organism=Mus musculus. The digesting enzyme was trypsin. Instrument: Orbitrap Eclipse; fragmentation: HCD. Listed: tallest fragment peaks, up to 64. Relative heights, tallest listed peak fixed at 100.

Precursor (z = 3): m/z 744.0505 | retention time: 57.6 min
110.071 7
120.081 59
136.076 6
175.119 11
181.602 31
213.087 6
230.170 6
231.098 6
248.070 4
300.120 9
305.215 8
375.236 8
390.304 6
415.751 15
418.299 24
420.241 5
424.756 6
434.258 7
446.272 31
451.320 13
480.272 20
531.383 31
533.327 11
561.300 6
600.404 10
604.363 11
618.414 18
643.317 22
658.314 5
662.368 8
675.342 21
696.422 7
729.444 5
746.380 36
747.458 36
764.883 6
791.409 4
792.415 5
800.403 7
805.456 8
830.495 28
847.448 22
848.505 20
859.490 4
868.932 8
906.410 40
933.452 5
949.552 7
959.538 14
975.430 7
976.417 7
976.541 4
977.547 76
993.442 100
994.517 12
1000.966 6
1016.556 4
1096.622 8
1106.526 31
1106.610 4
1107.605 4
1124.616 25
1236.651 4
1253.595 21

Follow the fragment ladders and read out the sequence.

The precursor m/z of 744.0505 at charge 3+ translates to a neutral mass of 2229.130 Da.

Here is the y series, read from the C-terminus and starting from water plus a proton (19.018):
y1 175.119: +156.101 = R
y3 375.236: +200.117 = a gap that may be L/I + S, or T + V (this step gives no order)
y4 446.272: +71.036 = A
y5 561.300: +115.028 = D
y6 675.342: +114.042 = N
y7 746.380: +71.038 = A
y8 906.410: +160.030 = C(+57.02)
y9 993.442: +87.032 = S
y10 1106.526: +113.084 = L/I
y11 1253.595: +147.069 = F
Remaining mass between the last y ion and MH+: 976.54 = a gap of unknown composition

With a proton (1.007) as the starting point, the b ladder from the N-terminus reads:
b1 418.299: +417.292 = L/I with the terminal +304.21
b2 531.383: +113.084 = L/I
b3 618.414: +87.031 = S
b4 747.458: +129.044 = E
b5 848.505: +101.047 = T
b6 977.547: +129.042 = E
b7 1124.616: +147.069 = F

Result: (tmtpro)-LLSETEFLSC(cam)ANDA<gap 200.117>R, incomplete where a mass is shown. Leu and Ile weigh the same, so both are written L.

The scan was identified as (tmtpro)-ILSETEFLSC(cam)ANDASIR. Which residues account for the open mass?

Gap 200.117 -> SI (200.116)
The peptide's calculated mass is 2229.127 Da.

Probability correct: 99%
Identified fragments:
- imm. F, 120.081
- y1+, 175.119
- int. ET-H2O, 213.087
- int. ET, 231.098
- int. SC(cam), 248.070
- whole tag, 305.215
- y3+, 375.236
- a1+, 390.304
- b1+, 418.299
- y4+, 446.272
- b2+, 531.383
- y5+, 561.300
- b3-H2O+, 600.404
- b3+, 618.414
- y6-NH3+, 658.314
- y6+, 675.342
- b4-H2O+, 729.444
- y7+, 746.380
- b4+, 747.458
- b5-H2O+, 830.495
- b5+, 848.505
- y8+, 906.410
- a6+, 949.552
- b6-H2O+, 959.538
- y9-H2O+, 975.430
- y9-NH3+, 976.417
- b6+, 977.547
- y9+, 993.442
- a7+, 1096.622
- y10+, 1106.526
- b7-H2O+, 1106.610
- b7-H2O+ 13C, 1107.605
- b7+, 1124.616
- y11+, 1253.595